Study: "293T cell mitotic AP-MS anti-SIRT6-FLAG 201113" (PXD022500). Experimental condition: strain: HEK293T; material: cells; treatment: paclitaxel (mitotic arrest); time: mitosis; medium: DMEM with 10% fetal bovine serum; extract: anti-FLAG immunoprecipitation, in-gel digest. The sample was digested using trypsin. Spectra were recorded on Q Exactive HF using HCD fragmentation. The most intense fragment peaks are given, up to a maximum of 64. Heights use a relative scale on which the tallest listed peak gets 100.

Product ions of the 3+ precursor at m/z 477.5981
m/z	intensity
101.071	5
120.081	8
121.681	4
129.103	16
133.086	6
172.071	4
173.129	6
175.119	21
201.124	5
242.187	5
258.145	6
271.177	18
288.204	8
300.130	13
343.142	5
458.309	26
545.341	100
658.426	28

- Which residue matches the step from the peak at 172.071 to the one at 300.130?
  Difference 128.059, in line with glutamine (Q) (residue mass 128.059).

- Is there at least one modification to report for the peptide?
  Yes. On the peptide: carbamidomethylation on C5.

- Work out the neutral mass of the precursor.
  The value is 1429.772 Da, the product of (m/z − 1.00728) and 3.

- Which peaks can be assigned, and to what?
  101.071	Imm-Q
172.071	b2+
173.129	int. SL-CO
175.119	y1+
201.124	int. SL
258.145	int. ISG
271.177	y2-NH3+
288.204	y2+
300.130	b3+
458.309	y4+
545.341	y5+
658.426	y6+

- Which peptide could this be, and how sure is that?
  1) GNQLC(cam)SLISGIIR [99%]

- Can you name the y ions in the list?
  y1, y2, y4, y5 and y6.

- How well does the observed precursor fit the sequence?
  Expected m/z 477.5977; deviation +0.9 ppm.